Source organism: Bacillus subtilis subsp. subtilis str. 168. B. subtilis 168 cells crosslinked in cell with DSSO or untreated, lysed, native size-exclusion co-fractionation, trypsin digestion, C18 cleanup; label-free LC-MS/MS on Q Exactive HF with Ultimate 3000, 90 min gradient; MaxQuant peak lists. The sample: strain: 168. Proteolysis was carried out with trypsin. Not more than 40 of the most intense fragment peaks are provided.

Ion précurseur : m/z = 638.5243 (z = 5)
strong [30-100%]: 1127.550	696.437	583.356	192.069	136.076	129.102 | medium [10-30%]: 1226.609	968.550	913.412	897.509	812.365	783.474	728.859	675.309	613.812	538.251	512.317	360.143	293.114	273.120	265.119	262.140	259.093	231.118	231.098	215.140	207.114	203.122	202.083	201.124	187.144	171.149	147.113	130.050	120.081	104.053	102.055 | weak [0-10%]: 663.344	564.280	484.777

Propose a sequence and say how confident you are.
ERLLALSNAYETEEIMVVTITHHFEDK - 0.99

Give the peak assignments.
{"102.055": "a1", "104.053": "imm. M", "120.081": "imm. F", "129.102": "y1-H2O", "136.076": "imm. Y", "147.113": "y1", "187.144": "internal TI-CO", "201.124": "internal LS", "202.083": "internal SN", "215.140": "internal TI", "231.098": "internal ET", "259.093": "internal EE", "262.140": "y2", "265.119": "internal YE-CO", "273.120": "internal SNA", "293.114": "internal YE", "484.777": "b9 2+", "512.317": "b4", "538.251": "y4", "564.280": "y9 2+", "583.356": "b5", "613.812": "y10 2+", "663.344": "y11 2+", "675.309": "y5", "696.437": "b6", "728.859": "y12 2+", "783.474": "b7", "812.365": "y6", "897.509": "b8", "913.412": "y7", "968.550": "b9", "1127.550": "y9", "1226.609": "y10"}

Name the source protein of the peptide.
Uncharacterized protein YwcH (ywcH, P39606), residues 294 to 320.

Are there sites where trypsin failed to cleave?
Yes: after R2 (1 in all).